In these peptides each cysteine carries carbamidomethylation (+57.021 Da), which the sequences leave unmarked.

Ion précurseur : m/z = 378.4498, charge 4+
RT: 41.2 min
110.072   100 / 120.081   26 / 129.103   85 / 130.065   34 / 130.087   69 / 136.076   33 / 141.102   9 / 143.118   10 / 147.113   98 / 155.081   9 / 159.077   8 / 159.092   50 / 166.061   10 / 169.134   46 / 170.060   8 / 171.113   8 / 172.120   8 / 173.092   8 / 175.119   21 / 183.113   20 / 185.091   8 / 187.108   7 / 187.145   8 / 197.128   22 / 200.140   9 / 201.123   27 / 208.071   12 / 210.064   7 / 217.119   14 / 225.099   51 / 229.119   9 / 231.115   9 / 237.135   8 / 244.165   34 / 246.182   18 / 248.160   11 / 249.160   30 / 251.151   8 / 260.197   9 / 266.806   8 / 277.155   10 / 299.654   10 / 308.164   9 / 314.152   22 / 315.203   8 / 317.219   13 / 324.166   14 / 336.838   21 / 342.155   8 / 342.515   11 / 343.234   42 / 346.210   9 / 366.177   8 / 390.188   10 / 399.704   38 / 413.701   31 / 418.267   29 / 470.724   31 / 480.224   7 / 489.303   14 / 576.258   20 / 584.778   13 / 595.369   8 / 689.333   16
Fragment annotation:
147.11  y1 +K
246.18  y2 +V
343.23  y3 +P
172.12  y3++
225.10  b2 +SH
324.17  b3 +V
231.12  b4++ +H
576.26  b5 +D
689.33  b6 +L
413.70  b7++ +H
470.72  b8++ +N
314.15  b8+++
584.78  b10++ +LD
390.19  b10+++
129.10  y1-H2O
130.09  y1-NH3
169.13  int. PV-CO
197.13  int. PV
201.12  int. DL-CO
229.12  int. DL
237.14  int. HV
251.15  int. LH
366.18  int. HDL
480.22  int. DLHN
110.07  immonium H
First choice: SHVHDLHNLDPVK [0.99]
Chemical formula: C66H103N21O20
Precursor mass error: +0.8 ppm
Intensity explained: 56%
Bonds covered: 10 of 12
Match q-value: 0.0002
Protein match: Endoplasmic reticulum-Golgi intermediate compartment protein 3 (ergi-3, Q93878)
Residues whose order the peaks leave open: S1-H2, L9-D10

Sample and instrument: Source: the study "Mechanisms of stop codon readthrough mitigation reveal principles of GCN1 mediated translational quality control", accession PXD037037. The study covers Caenorhabditis elegans and Homo sapiens. Peptides were generated by digestion with trypsin. Instrument: Q Exactive HF (fragmentation by HCD).